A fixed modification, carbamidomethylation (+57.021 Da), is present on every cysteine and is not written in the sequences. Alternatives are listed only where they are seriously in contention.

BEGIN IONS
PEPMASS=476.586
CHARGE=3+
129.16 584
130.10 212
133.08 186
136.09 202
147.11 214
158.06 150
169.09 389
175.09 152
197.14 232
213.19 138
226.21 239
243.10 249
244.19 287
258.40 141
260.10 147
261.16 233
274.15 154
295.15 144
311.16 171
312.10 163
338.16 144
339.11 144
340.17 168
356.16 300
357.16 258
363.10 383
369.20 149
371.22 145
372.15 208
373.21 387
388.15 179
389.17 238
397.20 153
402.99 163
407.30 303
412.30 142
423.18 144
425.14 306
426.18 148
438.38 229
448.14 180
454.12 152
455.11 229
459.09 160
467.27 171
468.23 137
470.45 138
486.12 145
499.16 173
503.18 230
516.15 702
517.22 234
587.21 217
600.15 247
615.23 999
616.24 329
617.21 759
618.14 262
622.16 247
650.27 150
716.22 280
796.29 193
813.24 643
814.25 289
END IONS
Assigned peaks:
b5	615.23
y5	617.21
b4	516.15
y7	813.24
b5 M+1	616.24
y7++	407.30
b3	356.16
y7 M+1	814.25
y6	716.22
y5 M+1	618.14
b2	243.10
y5-NH3	600.15
y3	389.17
b4 M+1	517.22
y2	261.16
y4	503.18
a5	587.21
y1	147.11
y3-NH3	372.15
b4-NH3	499.16
y11++	650.27
y4-NH3	486.12
b3-NH3	339.11
b3-H2O	338.16
Suggested sequence: KNICVPVNNQNK (almost certain)
Mods: only the fixed ones
Elemental formula: C59H102N20O19S
Matched intensity: 48%
Cleavages seen: 11 of 11
Observed mass: 1426.736 Da

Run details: Species sampled: Plasmodium berghei anka. Formaldehyde-fixed parasites lysed in RIPA, anti-HA magnetic bead immunoprecipitation, on-bead urea reduction/alkylation and trypsin digestion, C18 desalting; nanoLC-ESI-MS/MS DDA on Q Exactive Plus or Orbitrap Fusion Lumos, 90 min C18 gradient. Conditions of this sample: strain: ANKA; extract: anti-HA co-immunoprecipitation. Low-resolution MS/MS; allow 0.5 m/z on fragment masses.